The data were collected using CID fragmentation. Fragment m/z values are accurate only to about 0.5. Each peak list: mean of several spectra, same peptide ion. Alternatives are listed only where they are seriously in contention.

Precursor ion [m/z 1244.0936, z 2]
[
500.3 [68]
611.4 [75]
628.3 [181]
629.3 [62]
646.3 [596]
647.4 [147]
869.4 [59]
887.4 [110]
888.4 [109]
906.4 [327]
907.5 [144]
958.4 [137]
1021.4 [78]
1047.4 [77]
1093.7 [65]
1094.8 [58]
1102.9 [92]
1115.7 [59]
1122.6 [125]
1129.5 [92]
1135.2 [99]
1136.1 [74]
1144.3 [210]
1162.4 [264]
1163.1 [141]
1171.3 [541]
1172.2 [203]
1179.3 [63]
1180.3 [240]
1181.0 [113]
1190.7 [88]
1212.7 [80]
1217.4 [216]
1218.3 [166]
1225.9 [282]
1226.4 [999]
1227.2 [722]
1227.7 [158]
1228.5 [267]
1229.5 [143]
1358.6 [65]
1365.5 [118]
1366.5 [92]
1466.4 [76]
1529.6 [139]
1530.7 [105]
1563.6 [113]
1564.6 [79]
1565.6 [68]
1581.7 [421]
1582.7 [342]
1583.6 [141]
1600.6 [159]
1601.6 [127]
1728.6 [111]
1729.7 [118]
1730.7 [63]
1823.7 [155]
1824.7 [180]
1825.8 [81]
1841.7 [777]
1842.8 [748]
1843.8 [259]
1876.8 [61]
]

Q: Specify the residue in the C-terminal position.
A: That is lysine (K).

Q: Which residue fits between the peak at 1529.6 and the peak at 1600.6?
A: Here the gap is 71.0, a match for alanine (A) with its residue mass of 71.0.

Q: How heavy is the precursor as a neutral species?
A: The expression (m/z − 1.00728) × 2 evaluates to 2486.173 Da.

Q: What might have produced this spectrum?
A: LSGHSEFEAGNVHTDFIPQHHK
Confidence: confident, 99%
Runners-up: nothing close

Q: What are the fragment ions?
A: 611.4 -> b6, 628.3 -> y5-H2O, 646.3 -> y5, 647.4 -> y5 M+1, 869.4 -> b8-H2O, 887.4 -> b8, 906.4 -> y7, 907.5 -> y7 M+1, 958.4 -> b9, 1021.4 -> y8, 1047.4 -> y18(2+), 1115.7 -> y19(2+), 1122.6 -> y9, 1129.5 -> b11, 1135.2 -> y20-H2O(2+), 1144.3 -> y20(2+), 1171.3 -> b21(2+), 1228.5 -> b12, 1229.5 -> b12 M+1, 1358.6 -> y11, 1365.5 -> b13, 1366.5 -> b13 M+1, 1466.4 -> b14, 1529.6 -> y13, 1530.7 -> y13 M+1, 1563.6 -> b15-H2O, 1581.7 -> b15, 1582.7 -> b15 M+1, 1600.6 -> y14, 1601.6 -> y14 M+1, 1728.6 -> b16, 1823.7 -> b17-H2O, 1824.7 -> b17-H2O M+1, 1841.7 -> b17, 1842.8 -> b17 M+1, 1876.8 -> y16

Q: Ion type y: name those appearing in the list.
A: y5, y7, y8, y9, y11, y13, y14, y16, y18, y19 and y20.

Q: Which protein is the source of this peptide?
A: Methylcrotonoyl-CoA carboxylase subunit alpha, mitochondrial (Mccc1, Q5I0C3), residues 469 to 490.

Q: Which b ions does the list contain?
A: b6, b8, b9, b11, b12, b13, b14, b15, b16, b17 and b21.

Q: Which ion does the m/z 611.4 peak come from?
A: The peak at m/z 611.4 is assigned to b6, which represents the first 6 residues (LSGHSE), charge 1+.